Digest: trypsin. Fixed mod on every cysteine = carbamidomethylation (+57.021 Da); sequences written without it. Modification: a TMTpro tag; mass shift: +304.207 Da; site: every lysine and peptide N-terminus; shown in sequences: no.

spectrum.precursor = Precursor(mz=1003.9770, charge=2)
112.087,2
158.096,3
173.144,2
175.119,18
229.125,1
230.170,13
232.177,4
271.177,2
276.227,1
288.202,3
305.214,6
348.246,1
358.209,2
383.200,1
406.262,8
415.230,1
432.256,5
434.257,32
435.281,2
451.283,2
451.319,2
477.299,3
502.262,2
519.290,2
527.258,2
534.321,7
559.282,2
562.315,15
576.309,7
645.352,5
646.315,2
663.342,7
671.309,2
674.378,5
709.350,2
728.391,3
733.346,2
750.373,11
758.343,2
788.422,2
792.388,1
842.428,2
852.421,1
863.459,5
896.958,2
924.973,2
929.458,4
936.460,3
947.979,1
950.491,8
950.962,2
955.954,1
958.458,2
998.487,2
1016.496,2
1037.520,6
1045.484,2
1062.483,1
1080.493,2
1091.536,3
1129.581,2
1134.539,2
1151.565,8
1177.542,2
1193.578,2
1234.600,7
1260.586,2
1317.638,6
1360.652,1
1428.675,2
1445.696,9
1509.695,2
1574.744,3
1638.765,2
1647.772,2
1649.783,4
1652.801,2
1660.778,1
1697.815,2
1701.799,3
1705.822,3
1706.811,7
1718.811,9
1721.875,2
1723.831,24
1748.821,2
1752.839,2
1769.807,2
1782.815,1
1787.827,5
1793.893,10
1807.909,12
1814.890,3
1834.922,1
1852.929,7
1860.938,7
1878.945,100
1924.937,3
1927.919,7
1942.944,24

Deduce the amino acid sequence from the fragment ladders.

The neutral mass of the precursor (m/z 1003.9770, 2+) is 2005.939 Da.

Reading the y ions from the C-terminus, with water plus a proton (19.018) as the start:
y1 175.119: +156.101 = R
y2 288.202: +113.083 = L/I
y4 432.256: +144.054 = possibly G + S (order not shown)
y5 519.290: +87.034 = S
y6 576.309: +57.019 = G
y7 663.342: +87.033 = S
y8 750.373: +87.031 = S
y9 863.459: +113.086 = L/I
y10 950.491: +87.032 = S
y11 1037.520: +87.029 = S
y12 1151.565: +114.045 = N
What is left from the last y ion to MH+: 855.38 = residues not identified by this step

b ladder from the N-terminus, baseline proton = 1.007:
b1 434.257: +433.250 = E with the terminal +304.21
b2 562.315: +128.058 = Q
b3 709.350: +147.035 = M(+15.99)

Given the precursor mass, the b ion at 709.350 and the y ion at 1151.565 break bonds that are 147.04 apart: M(+15.99)

Partial sequence: EQM(+15.99)M(+15.99)NSSLSSGS{144.054}LR. I and L are not distinguished.

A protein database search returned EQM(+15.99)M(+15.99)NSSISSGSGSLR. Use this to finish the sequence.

144.054: GS, 144.053 by calculation
The whole peptide comes to 2005.937 Da, against 2005.939 measured.

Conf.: confident, 99%
Assignments: y1 +R 175.119, y2 +L 288.202, y4 +GS 432.256, y5 +S 519.290, y6 +G 576.309, y7 +S 663.342, y8 +S 750.373, y9 +I 863.459, y10 +S 950.491, y11 +S 1037.520, y12 +N 1151.565, b1 +E 434.257, b2 +Q 562.315, b3 +M(+15.99) 709.350, y2-NH3 271.177, y3-NH3 358.209, y4-NH3 415.230, y5-NH3 502.262, y6-NH3 559.282, y7-NH3 646.315, y8-NH3 733.346, y12-NH3 1134.539, y13-CH4SO 1234.600, y15-CH4SO 1509.695, b3-CH4SO 645.352, b4-CH4SO 792.388, b7-CH4SO 1080.493, b8-CH4SO 1193.578, a1 406.262, a2 534.321, imm. R-NH3 112.087, tag ion 305.214